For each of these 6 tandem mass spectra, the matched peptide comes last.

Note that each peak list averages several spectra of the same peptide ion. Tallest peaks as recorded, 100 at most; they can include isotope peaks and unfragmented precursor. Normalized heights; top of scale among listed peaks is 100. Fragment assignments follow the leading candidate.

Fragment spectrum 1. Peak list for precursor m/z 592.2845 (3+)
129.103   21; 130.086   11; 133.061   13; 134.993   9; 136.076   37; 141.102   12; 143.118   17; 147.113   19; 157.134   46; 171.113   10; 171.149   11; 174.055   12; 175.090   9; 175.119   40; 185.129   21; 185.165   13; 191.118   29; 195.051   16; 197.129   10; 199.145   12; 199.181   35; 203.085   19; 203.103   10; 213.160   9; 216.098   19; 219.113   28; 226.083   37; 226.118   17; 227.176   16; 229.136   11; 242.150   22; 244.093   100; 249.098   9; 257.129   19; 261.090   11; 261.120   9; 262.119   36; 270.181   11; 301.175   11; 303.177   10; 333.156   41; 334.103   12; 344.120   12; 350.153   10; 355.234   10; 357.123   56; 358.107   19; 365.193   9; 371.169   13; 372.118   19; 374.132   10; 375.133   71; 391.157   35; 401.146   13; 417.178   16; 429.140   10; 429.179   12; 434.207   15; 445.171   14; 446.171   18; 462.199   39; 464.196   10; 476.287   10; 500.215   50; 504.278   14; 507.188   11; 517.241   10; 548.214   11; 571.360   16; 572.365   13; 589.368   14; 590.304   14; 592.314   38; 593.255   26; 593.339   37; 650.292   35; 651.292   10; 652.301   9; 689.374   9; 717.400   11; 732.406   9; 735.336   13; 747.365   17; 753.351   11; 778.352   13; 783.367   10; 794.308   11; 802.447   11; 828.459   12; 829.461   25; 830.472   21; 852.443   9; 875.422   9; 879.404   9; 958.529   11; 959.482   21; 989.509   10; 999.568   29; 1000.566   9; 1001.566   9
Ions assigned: 175.119 (y1) | 650.292 (y6) | 778.352 (y7) | 879.404 (y8) | 783.367 (b8) | 141.102 (a2) | 651.292 (y6+i)
Best match: APQNVDSALTQGSEMAR 90%

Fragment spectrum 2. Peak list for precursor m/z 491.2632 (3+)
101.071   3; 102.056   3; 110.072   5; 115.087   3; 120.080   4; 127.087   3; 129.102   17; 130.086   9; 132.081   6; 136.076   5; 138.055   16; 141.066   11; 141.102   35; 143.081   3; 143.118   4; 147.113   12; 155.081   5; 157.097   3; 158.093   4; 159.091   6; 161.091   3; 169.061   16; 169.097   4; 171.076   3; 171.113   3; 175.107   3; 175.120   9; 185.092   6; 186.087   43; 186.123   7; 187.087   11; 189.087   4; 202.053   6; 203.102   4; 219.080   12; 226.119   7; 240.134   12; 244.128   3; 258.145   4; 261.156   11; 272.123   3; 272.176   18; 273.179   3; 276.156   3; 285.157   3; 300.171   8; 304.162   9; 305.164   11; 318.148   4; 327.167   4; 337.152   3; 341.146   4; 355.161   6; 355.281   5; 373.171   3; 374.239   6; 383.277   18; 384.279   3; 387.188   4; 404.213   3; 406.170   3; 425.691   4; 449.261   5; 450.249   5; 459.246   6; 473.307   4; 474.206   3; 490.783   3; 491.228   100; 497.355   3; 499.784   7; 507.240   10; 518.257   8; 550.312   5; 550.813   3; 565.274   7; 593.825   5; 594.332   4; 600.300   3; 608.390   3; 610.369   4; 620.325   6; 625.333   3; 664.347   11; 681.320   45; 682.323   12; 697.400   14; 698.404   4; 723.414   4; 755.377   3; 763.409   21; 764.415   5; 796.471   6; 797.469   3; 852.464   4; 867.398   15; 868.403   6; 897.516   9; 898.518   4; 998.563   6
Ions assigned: 147.113 (y1) | 261.156 (y2) | 374.239 (y3) | 473.307 (y4) | 610.369 (y5) | 697.400 (y6) | 796.471 (y7) | 897.516 (y8) | 449.261 (y8^2) | 998.563 (y9) | 499.784 (y9^2) | 550.312 (y10^2) | 593.825 (y11^2) | 373.171 (b4) | 129.102 (y1-H2O) | 130.086 (y1-NH3) | 244.128 (y2-NH3) | 169.061 (b2-H2O) | 355.161 (b4-H2O) | 258.145 (a3) | 110.072 (Imm-H) | 550.813 (y10^2+i) | 594.332 (y11^2+i) | 698.404 (y6+i) | 797.469 (y7+i) | 898.518 (y8+i)
Best match: AN[Deamidated]VSTTTVSHVINK 99%
From protein: HTH-type transcriptional repressor PurR (purR, P0ACP7)

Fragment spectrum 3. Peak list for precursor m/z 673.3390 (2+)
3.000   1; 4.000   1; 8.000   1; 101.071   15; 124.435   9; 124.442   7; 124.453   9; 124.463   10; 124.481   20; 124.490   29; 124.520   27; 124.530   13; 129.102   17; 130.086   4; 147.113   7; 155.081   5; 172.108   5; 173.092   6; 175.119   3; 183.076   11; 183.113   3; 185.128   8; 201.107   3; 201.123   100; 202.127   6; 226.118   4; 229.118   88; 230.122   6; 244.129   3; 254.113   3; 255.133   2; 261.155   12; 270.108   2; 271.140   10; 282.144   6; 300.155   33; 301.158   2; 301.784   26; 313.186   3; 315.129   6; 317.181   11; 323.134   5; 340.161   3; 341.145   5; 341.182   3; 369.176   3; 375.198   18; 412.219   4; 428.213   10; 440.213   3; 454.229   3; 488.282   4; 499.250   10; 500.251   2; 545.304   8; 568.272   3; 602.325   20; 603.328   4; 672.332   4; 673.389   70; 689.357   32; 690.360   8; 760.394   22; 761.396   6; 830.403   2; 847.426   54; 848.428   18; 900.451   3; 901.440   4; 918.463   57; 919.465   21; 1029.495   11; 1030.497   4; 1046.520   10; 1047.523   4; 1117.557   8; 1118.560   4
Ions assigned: 147.113 (y1) | 261.155 (y2) | 375.198 (y3) | 488.282 (y4) | 545.304 (y5) | 602.325 (y6) | 689.357 (y7) | 760.394 (y8) | 847.426 (y9) | 918.463 (y10) | 1046.520 (y11) | 1117.557 (y12) | 229.118 (b2) | 300.155 (b3) | 428.213 (b4) | 499.250 (b5) | 129.102 (y1-H2O) | 130.086 (y1-NH3) | 244.129 (y2-NH3) | 830.403 (y9-NH3) | 900.451 (y10-H2O) | 901.440 (y10-NH3) | 1029.495 (y11-NH3) | 282.144 (b3-H2O) | 568.272 (b6-H2O) | 201.123 (a2) | 185.128 (internal LA) | 271.140 (internal AQA) | 313.186 (internal LAQ) | 101.071 (Imm-Q) | 202.127 (a2+i) | 230.122 (b2+i) | 301.158 (b3+i) | 500.251 (b5+i) | 603.328 (y6+i) | 690.360 (y7+i) | 761.396 (y8+i) | 848.428 (y9+i) | 919.465 (y10+i) | 1030.497 (y11-NH3+i) | 1047.523 (y11+i) | 1118.560 (y12+i)
Best match: DLAQASASGGLNNK 99%

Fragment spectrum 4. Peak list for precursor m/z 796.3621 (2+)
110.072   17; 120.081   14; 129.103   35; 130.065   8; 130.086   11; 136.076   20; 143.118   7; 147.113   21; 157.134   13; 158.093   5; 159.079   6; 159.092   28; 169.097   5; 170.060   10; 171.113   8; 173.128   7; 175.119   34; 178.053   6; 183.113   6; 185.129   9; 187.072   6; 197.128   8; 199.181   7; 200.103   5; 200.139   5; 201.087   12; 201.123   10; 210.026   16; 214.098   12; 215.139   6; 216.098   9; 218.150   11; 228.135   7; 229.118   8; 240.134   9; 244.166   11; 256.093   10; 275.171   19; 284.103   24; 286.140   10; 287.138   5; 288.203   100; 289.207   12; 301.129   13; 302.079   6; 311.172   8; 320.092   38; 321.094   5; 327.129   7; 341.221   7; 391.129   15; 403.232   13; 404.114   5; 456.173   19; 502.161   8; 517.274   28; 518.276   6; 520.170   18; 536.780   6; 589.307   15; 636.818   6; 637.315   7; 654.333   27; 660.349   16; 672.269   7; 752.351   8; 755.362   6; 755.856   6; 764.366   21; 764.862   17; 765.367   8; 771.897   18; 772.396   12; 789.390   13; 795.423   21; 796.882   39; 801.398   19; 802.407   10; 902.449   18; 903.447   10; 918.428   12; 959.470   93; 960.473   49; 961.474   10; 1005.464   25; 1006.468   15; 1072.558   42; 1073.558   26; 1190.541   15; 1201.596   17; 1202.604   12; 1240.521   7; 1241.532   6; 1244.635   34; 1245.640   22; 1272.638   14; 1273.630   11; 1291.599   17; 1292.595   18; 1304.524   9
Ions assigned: 175.119 (y1) | 288.203 (y2) | 403.232 (y3) | 517.274 (y5) | 654.333 (y6) | 801.398 (y7) | 902.449 (y8) | 959.470 (y9) | 1072.558 (y10) | 536.780 (y10^2) | 1201.596 (y11) | 1272.638 (y12) | 636.818 (y12^2) | 320.092 (b3) | 391.129 (b4) | 520.170 (b5) | 1304.524 (b13) | 158.093 (y1-NH3) | 256.093 (b3-CH4SO) | 302.079 (b3-H2O) | 327.129 (b4-CH4SO) | 456.173 (b5-CH4SO) | 502.161 (b5-H2O) | 672.269 (b7-H2O) | 1240.521 (b13-CH4SO) | 764.366 (precursor-CH4SO^2) | 143.118 (internal IG-CO) | 159.079 (internal GT) | 171.113 (internal IG) | 201.087 (internal AE) | 201.123 (internal DL-CO) | 229.118 (internal DL) | 286.140 (internal GDL) | 110.072 (Imm-H) | 120.081 (Imm-F) | 289.207 (y2+i) | 321.094 (b3+i) | 518.276 (y5+i) | 637.315 (y12^2+i) | 764.862 (precursor-CH4SO^2+i) | 765.367 (precursor-CH4SO^2+2i) | 802.407 (y7+i) | 903.447 (y8+i) | 960.473 (y9+i) | 961.474 (y9+2i) | 1073.558 (y10+i) | 1202.604 (y11+i) | 1241.532 (b13-CH4SO+i) | 1273.630 (y12+i)
Best match: DGM[Oxidation]AEIGTFHGGDLR 99%
From protein: Periplasmic alpha-amylase (malS, P25718)

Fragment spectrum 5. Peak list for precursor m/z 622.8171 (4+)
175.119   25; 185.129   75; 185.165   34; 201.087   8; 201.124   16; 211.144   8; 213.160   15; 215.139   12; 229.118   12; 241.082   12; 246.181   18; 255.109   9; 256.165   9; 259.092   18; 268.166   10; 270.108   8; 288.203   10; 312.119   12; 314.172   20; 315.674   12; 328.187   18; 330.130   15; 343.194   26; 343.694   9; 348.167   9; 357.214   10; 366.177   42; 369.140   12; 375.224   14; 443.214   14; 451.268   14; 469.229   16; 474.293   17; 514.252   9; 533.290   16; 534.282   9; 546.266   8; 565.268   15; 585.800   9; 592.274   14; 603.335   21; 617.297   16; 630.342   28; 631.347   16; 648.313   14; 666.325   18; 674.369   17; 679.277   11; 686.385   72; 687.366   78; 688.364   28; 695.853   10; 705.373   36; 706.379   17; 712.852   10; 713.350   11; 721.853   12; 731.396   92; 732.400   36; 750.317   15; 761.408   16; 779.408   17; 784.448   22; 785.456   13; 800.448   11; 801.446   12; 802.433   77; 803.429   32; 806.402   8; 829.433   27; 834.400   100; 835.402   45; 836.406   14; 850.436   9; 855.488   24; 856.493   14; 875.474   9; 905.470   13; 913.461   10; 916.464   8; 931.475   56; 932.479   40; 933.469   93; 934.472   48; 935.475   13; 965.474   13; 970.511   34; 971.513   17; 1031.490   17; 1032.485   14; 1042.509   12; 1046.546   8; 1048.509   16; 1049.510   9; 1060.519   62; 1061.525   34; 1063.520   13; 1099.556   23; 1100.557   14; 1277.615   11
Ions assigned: 175.119 (y1) | 288.203 (y2) | 451.268 (y3) | 343.194 (y5^2) | 784.448 (y6) | 855.488 (y7) | 970.511 (y8) | 1099.556 (y9) | 585.800 (y10^2) | 721.853 (y13^2) | 229.118 (b2) | 366.177 (b3) | 592.274 (b5) | 834.400 (b7) | 933.469 (b8) | 1046.546 (b9) | 712.852 (y13-H2O^2) | 713.350 (y13-NH3^2) | 348.167 (b3-H2O) | 201.124 (a2) | 806.402 (a7) | 905.470 (a8) | 268.166 (internal AVP) | 469.229 (internal PELE) | 343.694 (y5^2+i) | 785.456 (y6+i) | 835.402 (b7+i) | 836.406 (b7+2i) | 856.493 (y7+i) | 934.472 (b8+i) | 935.475 (b8+2i) | 971.513 (y8+i) | 1100.557 (y9+i)
Best match: DLHPELEVIGTNAEDAVPHYLR 99%

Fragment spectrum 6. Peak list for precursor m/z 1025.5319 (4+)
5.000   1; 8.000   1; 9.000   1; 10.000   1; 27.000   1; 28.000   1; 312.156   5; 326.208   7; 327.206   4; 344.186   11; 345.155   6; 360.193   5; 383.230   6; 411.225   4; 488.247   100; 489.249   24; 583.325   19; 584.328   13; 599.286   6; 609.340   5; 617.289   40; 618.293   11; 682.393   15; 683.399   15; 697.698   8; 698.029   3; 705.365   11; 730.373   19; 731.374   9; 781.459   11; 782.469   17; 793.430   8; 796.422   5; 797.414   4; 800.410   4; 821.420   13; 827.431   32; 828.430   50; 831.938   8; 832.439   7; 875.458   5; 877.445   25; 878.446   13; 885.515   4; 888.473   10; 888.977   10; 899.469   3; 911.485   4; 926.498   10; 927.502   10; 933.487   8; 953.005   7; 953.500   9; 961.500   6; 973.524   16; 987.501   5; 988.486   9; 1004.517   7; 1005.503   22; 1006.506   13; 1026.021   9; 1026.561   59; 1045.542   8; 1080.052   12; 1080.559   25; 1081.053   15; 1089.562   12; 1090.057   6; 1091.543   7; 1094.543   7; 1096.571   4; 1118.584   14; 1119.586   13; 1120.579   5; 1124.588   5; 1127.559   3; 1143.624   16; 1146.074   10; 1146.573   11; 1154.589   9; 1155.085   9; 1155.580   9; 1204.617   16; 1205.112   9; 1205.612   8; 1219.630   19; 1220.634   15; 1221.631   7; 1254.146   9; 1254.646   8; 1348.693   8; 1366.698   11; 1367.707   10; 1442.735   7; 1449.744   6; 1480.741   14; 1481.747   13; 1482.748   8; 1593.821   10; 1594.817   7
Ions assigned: 488.247 (y4) | 617.289 (y5) | 730.373 (y6) | 877.445 (y7) | 1005.503 (y8) | 1118.584 (y9) | 1219.630 (y10) | 1366.698 (y11) | 1480.741 (y12) | 1593.821 (y13) | 797.414 (y13^2) | 1094.543 (b11) | 796.422 (b15^2) | 831.938 (b16^2) | 888.473 (b17^2) | 953.005 (b18^2) | 1045.542 (b20^2) | 1154.589 (b22^2) | 599.286 (y5-H2O) | 987.501 (y8-H2O) | 988.486 (y8-NH3) | 1348.693 (y11-H2O) | 1089.562 (y19-NH3^2) | 961.500 (b10-H2O) | 1080.052 (b21-H2O^2) | 1080.559 (b21-NH3^2) | 1146.074 (b22-NH3^2) | 312.156 (internal PVD) | 327.206 (internal VLN) | 411.225 (internal PVDV) | 489.249 (y4+i) | 618.293 (y5+i) | 731.374 (y6+i) | 832.439 (b16^2+i) | 878.446 (y7+i) | 888.977 (b17^2+i) | 953.500 (b18^2+i) | 1006.506 (y8+i) | 1081.053 (b21-NH3^2+i) | 1090.057 (y19-NH3^2+i) | 1119.586 (y9+i) | 1120.579 (y9+2i) | 1146.573 (b22-NH3^2+i) | 1155.085 (b22^2+i) | 1155.580 (b22^2+2i) | 1220.634 (y10+i) | 1221.631 (y10+2i) | 1367.707 (y11+i) | 1481.747 (y12+i) | 1482.748 (y12+2i) | 1594.817 (y13+i)
Best match: APTPVDVIEGDIRDIAIENASMVVLNFTLQFLEPSER 99%
From protein: Carboxy-S-adenosyl-L-methionine synthase (cmoA, P76290)

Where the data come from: The origin of the sample is Escherichia coli. The fragmentation method was HCD.